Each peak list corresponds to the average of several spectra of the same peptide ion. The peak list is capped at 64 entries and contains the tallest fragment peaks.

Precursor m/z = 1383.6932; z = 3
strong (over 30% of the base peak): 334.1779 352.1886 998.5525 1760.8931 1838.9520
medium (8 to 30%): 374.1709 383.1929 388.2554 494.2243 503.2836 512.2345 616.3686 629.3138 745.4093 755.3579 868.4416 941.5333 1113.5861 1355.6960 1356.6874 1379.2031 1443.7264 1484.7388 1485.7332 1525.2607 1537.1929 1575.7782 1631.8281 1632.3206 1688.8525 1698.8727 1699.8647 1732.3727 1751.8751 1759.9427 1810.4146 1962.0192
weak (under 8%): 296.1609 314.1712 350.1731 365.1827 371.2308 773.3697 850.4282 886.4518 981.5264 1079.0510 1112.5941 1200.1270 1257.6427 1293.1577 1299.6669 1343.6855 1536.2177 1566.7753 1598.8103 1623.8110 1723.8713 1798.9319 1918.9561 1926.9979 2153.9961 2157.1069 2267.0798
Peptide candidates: {"ELASEVGSLLTYEATADLETEKVTIEGWN(+0.98)GPVEIDQIK": 0.99}
Formula: C183H290N42O67
Explained intensity: 63%
Cleavages seen: 29 of 37
Species: Escherichia coli
Peak assignments: b(3)-H2O 296.1609; b(3) 314.1712; y(3)-NH3 371.2308; b(4)-H2O 383.1929; y(3) 388.2554; y(4) 503.2836; b(5)-H2O 512.2345; y(5) 616.3686; b(6) 629.3138; y(6) 745.4093; b(8)-H2O 755.3579; b(8) 773.3697; y(15)^2+ 850.4282; b(9)-H2O 868.4416; b(9) 886.4518; y(8) 941.5333; b(10)-H2O 981.5264; y(9) 998.5525; y(19)^2+ 1079.0510; y(10) 1113.5861; y(21)^2+ 1200.1270; y(22)^2+ 1257.6427; y(23)^2+ 1293.1577; y(11) 1299.6669; y(24)^2+ 1343.6855; y(12) 1356.6874; y(25)^2+ 1379.2031; y(26)^2+ 1443.7264; y(13) 1485.7332; y(27)^2+ 1525.2607; y(28)-H2O^2+ 1566.7753; y(28)^2+ 1575.7782; y(14) 1598.8103; y(29)-NH3^2+ 1623.8110; y(29)^2+ 1632.3206; y(30)^2+ 1688.8525; y(15) 1699.8647; y(31)-NH3^2+ 1723.8713; y(31)^2+ 1732.3727; y(32)-H2O^2+ 1751.8751; y(32)^2+ 1760.8931; y(16) 1798.9319; y(33)^2+ 1810.4146; y(17) 1926.9979; y(19) 2157.1069

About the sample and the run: Derived from Escherichia coli. Spectra were acquired by HCD fragmentation.